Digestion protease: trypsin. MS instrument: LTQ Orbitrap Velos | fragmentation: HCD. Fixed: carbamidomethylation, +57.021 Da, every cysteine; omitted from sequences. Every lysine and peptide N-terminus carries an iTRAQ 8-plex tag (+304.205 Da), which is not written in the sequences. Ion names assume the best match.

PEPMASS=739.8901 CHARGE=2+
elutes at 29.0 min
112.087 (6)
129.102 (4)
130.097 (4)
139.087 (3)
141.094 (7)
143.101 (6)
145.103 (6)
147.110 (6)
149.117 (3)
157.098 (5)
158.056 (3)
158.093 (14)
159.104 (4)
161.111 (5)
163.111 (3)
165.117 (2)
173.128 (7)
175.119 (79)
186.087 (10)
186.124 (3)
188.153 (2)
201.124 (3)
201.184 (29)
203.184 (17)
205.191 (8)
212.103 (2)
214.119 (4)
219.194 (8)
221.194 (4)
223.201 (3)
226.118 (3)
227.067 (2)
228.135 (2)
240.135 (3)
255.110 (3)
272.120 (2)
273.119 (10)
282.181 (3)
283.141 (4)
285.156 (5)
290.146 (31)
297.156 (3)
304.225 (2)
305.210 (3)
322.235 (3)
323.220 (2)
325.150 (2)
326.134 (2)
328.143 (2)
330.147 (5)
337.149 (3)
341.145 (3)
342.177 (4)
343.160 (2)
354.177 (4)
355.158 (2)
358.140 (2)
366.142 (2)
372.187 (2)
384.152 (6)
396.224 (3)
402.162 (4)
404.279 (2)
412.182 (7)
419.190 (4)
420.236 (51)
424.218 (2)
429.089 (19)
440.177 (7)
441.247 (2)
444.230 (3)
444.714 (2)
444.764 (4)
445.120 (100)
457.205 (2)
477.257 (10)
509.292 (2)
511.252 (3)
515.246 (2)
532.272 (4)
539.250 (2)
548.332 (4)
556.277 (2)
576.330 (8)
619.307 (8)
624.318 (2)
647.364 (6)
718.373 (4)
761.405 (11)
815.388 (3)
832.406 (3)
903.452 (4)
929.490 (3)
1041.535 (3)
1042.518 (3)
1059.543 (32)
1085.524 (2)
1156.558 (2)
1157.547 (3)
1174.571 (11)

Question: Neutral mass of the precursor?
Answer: 1477.766 Da; that is (m/z − 1.00728) times 2.

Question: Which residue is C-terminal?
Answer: The residue is arginine (R).

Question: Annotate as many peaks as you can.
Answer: y1 (175.12), y2 (290.15), y3 (419.19), y4 (532.27), y5 (619.31), y6 (718.37), y7 (832.41), y8 (903.45), y10 (1059.54), b1 (420.24), b2 (477.26), b3 (576.33), b4 (647.36), b5 (761.41), y1-NH3 (158.09), y2-NH3 (273.12), y3-NH3 (402.16), y4-NH3 (515.25), y7-NH3 (815.39), y10-H2O (1041.54), y10-NH3 (1042.52), b7-H2O (929.49), a3 (548.33), int. GV-CO (129.10), int. GV (157.10), int. SI-CO (173.13), int. AN (186.09), int. NV-CO (186.12), int. SI (201.12), int. NV (214.12), int. GVA (228.14), int. VAN (285.16), int. GVAN (342.18), int. ANVS (372.19), imm(R-NH3) (112.09), cleaved tag (305.21)

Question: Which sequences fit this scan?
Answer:
  DGVANVSIEDR (0.99)

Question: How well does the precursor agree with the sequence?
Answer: Error -1.5 ppm vs. calculated m/z 739.8912.